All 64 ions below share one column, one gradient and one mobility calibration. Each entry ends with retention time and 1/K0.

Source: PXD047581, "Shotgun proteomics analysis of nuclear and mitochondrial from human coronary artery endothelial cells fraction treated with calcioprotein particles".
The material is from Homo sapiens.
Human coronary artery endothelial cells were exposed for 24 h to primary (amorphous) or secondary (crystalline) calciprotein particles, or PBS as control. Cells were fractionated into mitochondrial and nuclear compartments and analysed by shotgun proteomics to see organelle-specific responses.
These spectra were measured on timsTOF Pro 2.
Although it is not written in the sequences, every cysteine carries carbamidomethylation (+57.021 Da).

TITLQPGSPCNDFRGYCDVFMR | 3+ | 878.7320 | 40.6 min | 0.964
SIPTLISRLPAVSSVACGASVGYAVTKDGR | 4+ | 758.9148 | 43.5 min | 1.026
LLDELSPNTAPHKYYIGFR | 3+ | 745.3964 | 33.6 min | 0.929
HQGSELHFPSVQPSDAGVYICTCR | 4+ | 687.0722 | 33.5 min | 0.959
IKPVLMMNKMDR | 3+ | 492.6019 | 17.8 min | 0.815
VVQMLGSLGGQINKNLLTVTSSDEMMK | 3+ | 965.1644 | 46.3 min | 1.182
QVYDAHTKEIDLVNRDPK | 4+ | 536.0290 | 15.8 min | 0.856
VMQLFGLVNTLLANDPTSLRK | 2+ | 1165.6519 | 51.9 min | 1.343
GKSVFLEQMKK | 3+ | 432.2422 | 11.4 min | 0.766
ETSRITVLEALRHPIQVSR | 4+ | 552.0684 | 29.8 min | 0.836
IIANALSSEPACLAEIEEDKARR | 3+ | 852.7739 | 32.1 min | 0.998
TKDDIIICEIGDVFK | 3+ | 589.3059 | 45.2 min | 0.799
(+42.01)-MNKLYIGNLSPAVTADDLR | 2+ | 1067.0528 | 45.7 min | 1.247
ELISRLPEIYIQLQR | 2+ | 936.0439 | 43.3 min | 1.159
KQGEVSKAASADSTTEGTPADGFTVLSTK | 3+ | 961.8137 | 22.8 min | 1.031
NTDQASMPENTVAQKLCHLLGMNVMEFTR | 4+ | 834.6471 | 50.2 min | 0.970
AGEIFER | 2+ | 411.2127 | 13.1 min | 0.760
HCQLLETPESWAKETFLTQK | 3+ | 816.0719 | 39.8 min | 0.986
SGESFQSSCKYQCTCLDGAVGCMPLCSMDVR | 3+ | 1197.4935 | 37.9 min | 1.091
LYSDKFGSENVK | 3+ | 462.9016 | 13.3 min | 0.774
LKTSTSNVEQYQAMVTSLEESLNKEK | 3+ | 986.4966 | 42.1 min | 1.181
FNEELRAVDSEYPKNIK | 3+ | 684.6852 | 21.8 min | 0.939
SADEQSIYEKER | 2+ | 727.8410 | 9.2 min | 0.991
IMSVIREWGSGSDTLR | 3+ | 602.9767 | 31.3 min | 0.843
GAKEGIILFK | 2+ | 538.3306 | 21.8 min | 0.894
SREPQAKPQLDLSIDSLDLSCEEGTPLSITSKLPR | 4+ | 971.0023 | 44.5 min | 1.096
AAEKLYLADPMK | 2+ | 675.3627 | 22.2 min | 0.968
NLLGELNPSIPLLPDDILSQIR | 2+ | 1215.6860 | 53.7 min | 1.372
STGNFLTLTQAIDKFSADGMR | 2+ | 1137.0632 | 47.2 min | 1.314
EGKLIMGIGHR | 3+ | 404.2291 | 12.7 min | 0.736
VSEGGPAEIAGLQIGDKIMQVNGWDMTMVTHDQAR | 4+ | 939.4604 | 48.4 min | 1.121
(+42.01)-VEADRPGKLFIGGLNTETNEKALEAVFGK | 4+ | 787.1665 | 46.2 min | 1.018
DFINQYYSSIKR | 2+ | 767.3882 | 28.9 min | 1.034
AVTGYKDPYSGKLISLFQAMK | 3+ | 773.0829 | 42.8 min | 1.026
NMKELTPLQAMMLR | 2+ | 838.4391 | 38.4 min | 1.092
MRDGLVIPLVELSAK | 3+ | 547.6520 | 43.0 min | 0.784
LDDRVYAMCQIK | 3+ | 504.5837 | 21.9 min | 0.769
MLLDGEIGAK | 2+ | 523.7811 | 26.4 min | 0.845
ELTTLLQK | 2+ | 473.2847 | 22.6 min | 0.818
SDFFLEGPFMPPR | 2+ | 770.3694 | 47.6 min | 1.017
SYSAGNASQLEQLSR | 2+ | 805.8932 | 21.1 min | 1.030
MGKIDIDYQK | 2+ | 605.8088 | 15.5 min | 0.921
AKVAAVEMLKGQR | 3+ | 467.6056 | 12.8 min | 0.816
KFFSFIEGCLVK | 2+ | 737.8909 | 39.4 min | 1.020
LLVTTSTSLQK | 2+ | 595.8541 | 20.4 min | 0.915
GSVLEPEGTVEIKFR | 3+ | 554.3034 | 31.3 min | 0.873
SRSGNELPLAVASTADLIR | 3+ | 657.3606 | 39.1 min | 0.976
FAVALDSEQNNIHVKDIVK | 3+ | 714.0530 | 29.8 min | 0.949
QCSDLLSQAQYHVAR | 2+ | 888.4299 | 21.6 min | 1.134
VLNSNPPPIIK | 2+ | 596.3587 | 22.3 min | 0.979
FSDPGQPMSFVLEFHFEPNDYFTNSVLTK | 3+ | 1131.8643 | 52.0 min | 1.109
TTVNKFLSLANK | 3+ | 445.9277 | 23.1 min | 0.719
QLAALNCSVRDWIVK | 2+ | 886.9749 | 35.7 min | 1.127
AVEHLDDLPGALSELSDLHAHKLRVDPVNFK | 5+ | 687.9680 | 41.9 min | 0.945
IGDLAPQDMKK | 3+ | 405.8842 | 13.1 min | 0.732
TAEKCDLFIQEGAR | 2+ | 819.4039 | 18.0 min | 1.048
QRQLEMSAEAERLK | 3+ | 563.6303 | 13.4 min | 0.872
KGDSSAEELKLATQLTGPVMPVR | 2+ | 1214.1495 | 37.0 min | 1.395
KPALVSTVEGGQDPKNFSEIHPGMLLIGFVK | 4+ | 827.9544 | 44.7 min | 1.041
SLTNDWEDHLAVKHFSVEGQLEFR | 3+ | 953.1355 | 39.2 min | 1.018
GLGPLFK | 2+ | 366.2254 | 26.4 min | 0.726
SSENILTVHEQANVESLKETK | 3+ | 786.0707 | 22.2 min | 1.022
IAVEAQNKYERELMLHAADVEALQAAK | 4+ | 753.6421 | 28.4 min | 0.959
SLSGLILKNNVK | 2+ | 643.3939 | 22.1 min | 1.002